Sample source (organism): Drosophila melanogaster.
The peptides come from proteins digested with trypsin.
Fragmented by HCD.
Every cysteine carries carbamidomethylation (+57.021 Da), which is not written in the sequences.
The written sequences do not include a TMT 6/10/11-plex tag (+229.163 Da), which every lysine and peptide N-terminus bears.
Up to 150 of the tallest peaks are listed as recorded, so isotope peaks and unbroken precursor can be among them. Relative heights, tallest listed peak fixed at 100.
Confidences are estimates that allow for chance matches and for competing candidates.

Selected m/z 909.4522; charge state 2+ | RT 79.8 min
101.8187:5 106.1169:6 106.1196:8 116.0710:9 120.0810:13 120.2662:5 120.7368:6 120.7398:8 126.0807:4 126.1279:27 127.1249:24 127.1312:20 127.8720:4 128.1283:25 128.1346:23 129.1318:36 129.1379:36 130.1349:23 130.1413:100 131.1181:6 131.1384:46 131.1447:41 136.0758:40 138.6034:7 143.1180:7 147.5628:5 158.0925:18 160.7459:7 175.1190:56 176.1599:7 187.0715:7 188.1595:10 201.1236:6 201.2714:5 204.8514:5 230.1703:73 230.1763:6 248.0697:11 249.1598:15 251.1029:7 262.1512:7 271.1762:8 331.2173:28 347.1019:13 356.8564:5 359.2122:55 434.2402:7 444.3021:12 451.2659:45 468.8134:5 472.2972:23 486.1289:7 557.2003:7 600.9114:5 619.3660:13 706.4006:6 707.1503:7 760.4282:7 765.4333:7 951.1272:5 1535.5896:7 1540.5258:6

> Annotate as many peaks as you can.
- 175.1190: y1
- 451.2659: y3
- 359.2122: b1
- 472.2972: b2
- 619.3660: b3
- 706.4006: b4
- 158.0925: y1-NH3
- 271.1762: y2-NH3
- 434.2402: y3-NH3
- 331.2173: a1
- 444.3021: a2
- 187.0715: internal-GE
- 248.0697: internal-SC
- 347.1019: internal-CGE
- 120.0810: imm. F
- 136.0758: imm. Y
- 230.1703: tag ion
- 126.1279: reporter ion
- 127.1249: reporter ion
- 127.1312: reporter ion
- 128.1283: reporter ion
- 128.1346: reporter ion
- 129.1318: reporter ion
- 129.1379: reporter ion
- 130.1349: reporter ion
- 130.1413: reporter ion
- 131.1384: reporter ion
- 131.1447: reporter ion

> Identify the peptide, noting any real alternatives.
EIFSSCGEIDYIR
Conf.: very strong, 99%

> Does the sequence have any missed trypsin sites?
Missed sites: 0.